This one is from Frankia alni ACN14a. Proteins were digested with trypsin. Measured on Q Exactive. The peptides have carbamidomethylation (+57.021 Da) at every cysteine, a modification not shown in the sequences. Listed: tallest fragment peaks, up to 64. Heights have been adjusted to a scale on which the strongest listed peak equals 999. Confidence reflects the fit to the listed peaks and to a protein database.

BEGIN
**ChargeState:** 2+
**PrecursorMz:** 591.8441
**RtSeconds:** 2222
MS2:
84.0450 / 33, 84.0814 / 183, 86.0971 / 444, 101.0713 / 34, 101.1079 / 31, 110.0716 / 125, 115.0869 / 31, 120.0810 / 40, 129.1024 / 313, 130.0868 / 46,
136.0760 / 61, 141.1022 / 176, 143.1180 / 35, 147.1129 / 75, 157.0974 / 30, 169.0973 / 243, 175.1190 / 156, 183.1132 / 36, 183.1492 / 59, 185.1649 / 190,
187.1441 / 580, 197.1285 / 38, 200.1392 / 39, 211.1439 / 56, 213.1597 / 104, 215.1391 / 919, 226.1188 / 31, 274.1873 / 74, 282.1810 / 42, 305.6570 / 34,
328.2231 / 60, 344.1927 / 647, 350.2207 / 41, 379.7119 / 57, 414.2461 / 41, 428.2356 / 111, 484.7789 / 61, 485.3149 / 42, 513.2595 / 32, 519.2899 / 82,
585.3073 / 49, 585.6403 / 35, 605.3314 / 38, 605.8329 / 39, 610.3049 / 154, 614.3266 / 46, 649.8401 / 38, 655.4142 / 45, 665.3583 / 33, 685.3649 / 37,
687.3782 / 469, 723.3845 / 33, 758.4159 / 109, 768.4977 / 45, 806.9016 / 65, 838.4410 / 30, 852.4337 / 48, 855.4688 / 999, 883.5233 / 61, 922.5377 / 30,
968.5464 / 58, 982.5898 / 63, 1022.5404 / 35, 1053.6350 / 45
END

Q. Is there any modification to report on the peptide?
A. The answer is no.

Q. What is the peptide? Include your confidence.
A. {"TLLPAPAGSTVR": 0.99}

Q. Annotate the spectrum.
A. y9 855.47, b2 215.14, y7(2+) 344.19, a2 187.14, y7 687.38, imm L/I 86.10, int PA 169.10, int PA-CO 141.10, y1 175.12, y9(2+) 428.24, y8 758.42, y5 519.29, y2 274.19, y10(2+) 484.78, b3 328.22, int LP-CO 183.15, y10 968.55, y8(2+) 379.71, int LP 211.14, int LPA 282.18, b2-H2O 197.13, int PAG 226.12, y9-NH3 838.44

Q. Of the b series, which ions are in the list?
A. b2 and b3.